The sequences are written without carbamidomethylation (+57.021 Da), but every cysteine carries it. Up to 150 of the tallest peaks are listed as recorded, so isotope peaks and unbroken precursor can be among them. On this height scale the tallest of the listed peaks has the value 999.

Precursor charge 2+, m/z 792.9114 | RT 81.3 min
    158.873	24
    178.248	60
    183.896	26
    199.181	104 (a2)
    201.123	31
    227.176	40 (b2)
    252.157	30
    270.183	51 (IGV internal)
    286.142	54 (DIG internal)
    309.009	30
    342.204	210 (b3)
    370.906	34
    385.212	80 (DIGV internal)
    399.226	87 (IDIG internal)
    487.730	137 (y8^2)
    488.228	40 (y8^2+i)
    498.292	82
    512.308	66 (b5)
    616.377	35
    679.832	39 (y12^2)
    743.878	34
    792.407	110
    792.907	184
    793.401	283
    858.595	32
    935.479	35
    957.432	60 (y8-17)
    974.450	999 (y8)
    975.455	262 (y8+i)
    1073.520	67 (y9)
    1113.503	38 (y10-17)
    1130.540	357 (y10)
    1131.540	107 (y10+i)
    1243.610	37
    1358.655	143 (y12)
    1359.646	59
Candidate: LIDIGVPCNNKGER
ID confidence: 90%
Other contenders: n/a
Elemental formula: C66H113N21O22S
Mass error: -0.5 ppm
Explained intensity: 72%
Backbone bonds with an ion: 5 of 13
Residues the ladder does not order: P7-R14

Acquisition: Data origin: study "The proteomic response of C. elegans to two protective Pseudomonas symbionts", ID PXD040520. Sampled organism(s): Caenorhabditis elegans. The sample: material: whole body; genotype: wild type; treatment: Pseudomonas lurida MYb11; time: 12 h post L4 (young adult); medium: peptone-free medium plates. Cleaved with trypsin. How were the spectra acquired? On Orbitrap Fusion Lumos, using HCD.